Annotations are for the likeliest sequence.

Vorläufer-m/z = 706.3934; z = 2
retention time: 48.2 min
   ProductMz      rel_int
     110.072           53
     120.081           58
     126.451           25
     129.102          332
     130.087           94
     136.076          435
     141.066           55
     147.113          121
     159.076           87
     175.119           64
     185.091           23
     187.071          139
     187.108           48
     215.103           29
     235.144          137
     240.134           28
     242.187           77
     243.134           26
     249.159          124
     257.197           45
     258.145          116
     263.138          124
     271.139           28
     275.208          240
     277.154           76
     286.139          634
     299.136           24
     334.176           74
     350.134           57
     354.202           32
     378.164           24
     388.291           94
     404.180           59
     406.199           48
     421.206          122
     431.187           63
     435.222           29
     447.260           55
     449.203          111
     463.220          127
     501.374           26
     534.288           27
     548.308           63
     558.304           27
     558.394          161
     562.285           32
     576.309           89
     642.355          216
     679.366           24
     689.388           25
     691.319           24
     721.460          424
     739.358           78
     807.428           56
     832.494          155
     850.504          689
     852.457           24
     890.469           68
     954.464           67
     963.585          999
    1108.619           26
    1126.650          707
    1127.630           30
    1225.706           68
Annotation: [(129.10, "y1-H2O"), (130.09, "y1-NH3"), (136.08, "imm. Y"), (147.11, "y1"), (159.08, "a2"), (187.07, "b2"), (187.11, "internal DV-CO"), (215.10, "internal DV"), (235.14, "internal VY-CO"), (242.19, "internal IK"), (243.13, "internal LE"), (249.16, "internal YL-CO"), (257.20, "y2-H2O"), (258.15, "a3"), (263.14, "internal VY"), (275.21, "y2"), (277.15, "internal YL"), (286.14, "b3"), (334.18, "internal YGL"), (350.13, "internal EYG"), (378.16, "internal DVY"), (388.29, "y3"), (406.20, "internal YLE"), (421.21, "a4"), (431.19, "b4-H2O"), (447.26, "internal YGLI"), (449.20, "b4"), (463.22, "internal LEYG"), (501.37, "y4"), (534.29, "a5"), (558.39, "y5"), (562.29, "b5"), (721.46, "y6"), (832.49, "y7-H2O"), (850.50, "y7"), (963.59, "y8"), (1126.65, "y9"), (1225.71, "y10")]
ID: ADVYLEYGLIKK (99%)
Modifications: none | Formula: C67H106N14O19 | Monoisotopic mass: 1410.7759 Da | Mass error: -2.6 ppm | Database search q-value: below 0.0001 | Protein: Amidohydrolase-related domain-containing protein (SMACR_09539, A0A8S9A0V4) | Stretches of unproven order: A1-D2

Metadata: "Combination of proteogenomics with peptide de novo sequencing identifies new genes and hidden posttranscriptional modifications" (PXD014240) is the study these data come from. Organism: Sordaria macrospora. Sample details: strain: R19027 (wild type); genotype: wild type; genome: PRJNA391581; material: mycelium; time: 7 days; medium: BMM liquid medium; method: trypsin digestion, pH 8. Protease: trypsin.